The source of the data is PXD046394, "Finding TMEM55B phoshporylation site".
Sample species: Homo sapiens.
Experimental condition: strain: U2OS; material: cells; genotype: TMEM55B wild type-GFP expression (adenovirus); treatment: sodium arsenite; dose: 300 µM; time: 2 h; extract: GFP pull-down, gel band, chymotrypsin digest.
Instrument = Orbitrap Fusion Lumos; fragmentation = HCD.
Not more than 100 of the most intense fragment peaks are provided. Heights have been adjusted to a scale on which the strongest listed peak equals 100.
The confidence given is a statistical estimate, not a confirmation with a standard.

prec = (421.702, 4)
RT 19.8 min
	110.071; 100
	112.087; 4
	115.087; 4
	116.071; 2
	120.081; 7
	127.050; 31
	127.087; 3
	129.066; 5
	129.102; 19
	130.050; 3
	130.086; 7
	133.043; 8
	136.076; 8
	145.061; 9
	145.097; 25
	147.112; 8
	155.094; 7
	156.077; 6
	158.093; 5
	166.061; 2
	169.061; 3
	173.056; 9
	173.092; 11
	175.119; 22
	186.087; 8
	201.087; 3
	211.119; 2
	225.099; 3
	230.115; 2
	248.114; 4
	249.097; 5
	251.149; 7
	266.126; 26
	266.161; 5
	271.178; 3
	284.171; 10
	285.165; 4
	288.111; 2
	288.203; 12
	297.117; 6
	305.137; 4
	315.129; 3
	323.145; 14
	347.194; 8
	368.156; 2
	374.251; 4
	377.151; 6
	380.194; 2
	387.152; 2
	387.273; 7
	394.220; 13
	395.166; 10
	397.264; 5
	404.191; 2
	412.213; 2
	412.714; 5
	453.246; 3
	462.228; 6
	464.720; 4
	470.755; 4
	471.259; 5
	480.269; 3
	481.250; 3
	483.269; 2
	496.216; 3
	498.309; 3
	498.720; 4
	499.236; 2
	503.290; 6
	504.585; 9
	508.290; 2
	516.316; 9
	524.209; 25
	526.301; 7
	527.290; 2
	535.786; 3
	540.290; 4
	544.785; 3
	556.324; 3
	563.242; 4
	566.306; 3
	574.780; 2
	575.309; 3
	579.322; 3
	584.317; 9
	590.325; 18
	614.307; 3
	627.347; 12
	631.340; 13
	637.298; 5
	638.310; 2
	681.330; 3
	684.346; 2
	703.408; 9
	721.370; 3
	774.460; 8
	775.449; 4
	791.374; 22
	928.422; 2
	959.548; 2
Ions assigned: 110.071 imm(H), 112.087 imm(R-17), 133.043 imm(C(cam)), 145.061 a2, 158.093 y1-17, 173.056 b2, 175.119 y1, 271.178 y2-17, 285.165 int GAR, 288.203 y2, 387.273 y3, 464.720 y7(2+), 498.309 y4-18, 504.585 y13(3+), 516.316 y4, 614.307 y5-17, 631.340 y5, 637.298 b7-18, 791.374 y6, 928.422 y7
Suggested sequence: GDGARPTTHC[+57.0215]DEVLR
Posterior probability: 0.99
PTMs: carbamidomethylation on C10
Elemental formula: C67H110N24O25S
Calculated mass: 1682.7795 Da
Backbone bonds with an ion: 8 of 14
Neutral mass: 1682.779 Da
Stretches of unproven order: G1-D2, G3-T8